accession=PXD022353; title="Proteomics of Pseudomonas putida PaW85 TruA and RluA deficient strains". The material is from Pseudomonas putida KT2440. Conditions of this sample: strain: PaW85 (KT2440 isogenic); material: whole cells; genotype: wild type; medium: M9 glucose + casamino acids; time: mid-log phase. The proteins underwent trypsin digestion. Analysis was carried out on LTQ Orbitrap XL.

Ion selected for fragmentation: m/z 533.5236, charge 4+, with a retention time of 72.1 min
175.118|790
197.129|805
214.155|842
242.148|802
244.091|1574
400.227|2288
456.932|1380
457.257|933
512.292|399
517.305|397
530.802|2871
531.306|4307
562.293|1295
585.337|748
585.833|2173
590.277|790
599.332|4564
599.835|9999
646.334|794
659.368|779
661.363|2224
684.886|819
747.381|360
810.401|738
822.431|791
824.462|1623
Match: QINGVAGIAQHSAHSANAAASR (90%)
PTMs: none
Theoretical neutral mass: 2130.0679 Da
Mass error: -1.2 ppm
Share of listed intensity explained: 16%
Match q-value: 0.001
Species: Pseudomonas putida
What each peak is: y1 175.118, y8 747.381, y12++ 590.277, y17++ 810.401, b2 242.148, b5 512.292, b9 824.462, y5-H2O 457.257, a2 214.155